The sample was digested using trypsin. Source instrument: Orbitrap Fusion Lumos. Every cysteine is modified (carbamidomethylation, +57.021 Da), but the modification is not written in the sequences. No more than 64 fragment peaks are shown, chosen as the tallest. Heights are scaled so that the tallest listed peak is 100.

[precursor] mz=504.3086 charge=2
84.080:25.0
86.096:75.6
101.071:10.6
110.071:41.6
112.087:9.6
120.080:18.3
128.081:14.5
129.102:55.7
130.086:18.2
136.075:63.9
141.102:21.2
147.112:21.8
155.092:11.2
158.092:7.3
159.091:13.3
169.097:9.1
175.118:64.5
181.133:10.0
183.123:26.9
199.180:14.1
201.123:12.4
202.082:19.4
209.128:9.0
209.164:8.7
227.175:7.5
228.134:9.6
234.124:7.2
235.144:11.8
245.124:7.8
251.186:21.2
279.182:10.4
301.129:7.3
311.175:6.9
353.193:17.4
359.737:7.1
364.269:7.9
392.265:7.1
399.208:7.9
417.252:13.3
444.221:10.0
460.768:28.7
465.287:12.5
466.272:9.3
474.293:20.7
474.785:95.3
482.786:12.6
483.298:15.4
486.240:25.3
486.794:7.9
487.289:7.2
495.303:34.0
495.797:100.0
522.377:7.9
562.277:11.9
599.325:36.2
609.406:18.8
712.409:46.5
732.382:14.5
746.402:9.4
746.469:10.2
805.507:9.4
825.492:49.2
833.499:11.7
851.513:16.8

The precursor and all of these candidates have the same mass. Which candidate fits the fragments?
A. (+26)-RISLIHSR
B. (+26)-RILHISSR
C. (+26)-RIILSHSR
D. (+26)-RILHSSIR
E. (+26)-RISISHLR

C, peptide (+26)-RIILSHSR. b and y ion matches: 9 for A, 8 for B, 12 for C, 7 for D and 6 for E.

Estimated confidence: high
Explained peaks: imm. L/I at 86.096, imm. H at 110.071, imm. R-NH3 at 112.087, y1-NH3 at 158.092, y1 at 175.118, b1 at 183.123, internal II-CO at 199.180, internal LS at 201.123, internal II at 227.175, y2-NH3 at 245.124, b2-NH3 at 279.182, b3-NH3 at 392.265, y3 at 399.208, b7 2+ at 417.252, y4 at 486.240, prec-H2O 2+ at 495.303, prec-NH3 2+ at 495.797, b4 at 522.377, y5 at 599.325, b5 at 609.406, y6 at 712.409, b6 at 746.469, a7 at 805.507, y7 at 825.492, b7 at 833.499